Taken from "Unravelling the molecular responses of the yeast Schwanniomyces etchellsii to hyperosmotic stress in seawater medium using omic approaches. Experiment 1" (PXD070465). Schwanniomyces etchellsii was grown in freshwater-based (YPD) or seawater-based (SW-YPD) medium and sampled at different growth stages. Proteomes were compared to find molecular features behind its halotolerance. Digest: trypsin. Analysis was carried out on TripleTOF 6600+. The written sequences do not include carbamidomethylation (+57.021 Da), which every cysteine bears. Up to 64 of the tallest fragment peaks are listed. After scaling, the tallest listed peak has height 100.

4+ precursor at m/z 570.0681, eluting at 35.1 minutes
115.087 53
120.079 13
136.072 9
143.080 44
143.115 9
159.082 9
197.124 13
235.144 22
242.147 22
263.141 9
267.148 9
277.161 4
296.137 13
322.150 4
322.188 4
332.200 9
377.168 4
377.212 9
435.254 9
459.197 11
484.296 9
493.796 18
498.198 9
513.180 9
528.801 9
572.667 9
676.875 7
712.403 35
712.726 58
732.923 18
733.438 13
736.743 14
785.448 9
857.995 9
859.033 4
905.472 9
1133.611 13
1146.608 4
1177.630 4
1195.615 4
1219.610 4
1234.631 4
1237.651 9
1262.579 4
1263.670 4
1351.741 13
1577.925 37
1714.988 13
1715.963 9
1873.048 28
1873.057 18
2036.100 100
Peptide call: AAVYGTHLLAFFSVGEIIGRR
Estimated probability: 0.90
PTMs: none | Elemental formula: C106H165N29O27 | Precursor mass error: +0.1 ppm | Share of listed intensity explained: 61% | Cleavages seen: 8 of 20 | Neutral mass: 2276.243 Da | Residues the ladder does not order: G5-T6, A10-F12, S13-R21
Peak annotations:
2036.100	y_18
115.087	a_2
143.080	b_2
1577.925	y_14
712.403	y_19^3
1873.048	y_17
235.144	int. VY-CO
242.147	b_3
493.796	y_9^2
732.923	y_13^2
120.079	immonium F
296.137	int. GTH
1351.741	y_12
1714.988	y_15
459.197	int. YGTH
857.995	y_15^2
263.141	int. VY
332.200	int. LAF
484.296	y_4-NH3
1263.670	y_11-NH3